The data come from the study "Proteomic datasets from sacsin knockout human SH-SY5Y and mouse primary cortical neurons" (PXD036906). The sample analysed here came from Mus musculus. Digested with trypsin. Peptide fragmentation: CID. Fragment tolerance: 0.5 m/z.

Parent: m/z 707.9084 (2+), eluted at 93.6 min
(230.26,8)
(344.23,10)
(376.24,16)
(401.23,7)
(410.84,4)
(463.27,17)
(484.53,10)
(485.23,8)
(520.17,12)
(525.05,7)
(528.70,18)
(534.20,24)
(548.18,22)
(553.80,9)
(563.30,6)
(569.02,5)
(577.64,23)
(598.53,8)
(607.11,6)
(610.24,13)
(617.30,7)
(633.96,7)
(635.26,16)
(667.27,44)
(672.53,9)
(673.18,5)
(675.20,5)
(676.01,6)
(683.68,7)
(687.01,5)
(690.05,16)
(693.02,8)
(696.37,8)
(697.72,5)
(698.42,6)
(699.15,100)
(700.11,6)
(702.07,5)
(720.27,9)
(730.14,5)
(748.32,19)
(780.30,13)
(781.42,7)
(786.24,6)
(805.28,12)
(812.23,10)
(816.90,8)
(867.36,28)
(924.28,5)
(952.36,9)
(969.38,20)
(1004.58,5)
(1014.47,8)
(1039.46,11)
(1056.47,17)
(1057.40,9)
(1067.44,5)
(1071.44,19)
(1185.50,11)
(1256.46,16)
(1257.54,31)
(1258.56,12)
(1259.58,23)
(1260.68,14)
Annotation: 376.24: y1 +K(tmt); 463.27: y2 +S; 610.24: y3 +F; 667.27: y4 +G; 780.30: y5 +L; 867.36: y6 +S; 1014.47: y7 +F; 1071.44: y8 +G; 344.23: b1 +(tmt)-N; 401.23: b2 +G; 548.18: b3 +F; 635.26: b4 +S; 748.32: b5 +L; 805.28: b6 +G; 952.36: b7 +F; 1039.46: b8 +S; 617.30: b4-18; 520.17: a3; 720.27: a5; 699.15: p-18^2+; 781.42: y5 13C
Best hit: (tmt)-NGFSLGFSK(tmt)
Estimated confidence: very strong
Next best: none
Matched intensity: 48%
Measured neutral mass: 1413.802 Da
Residues whose order the peaks leave open: none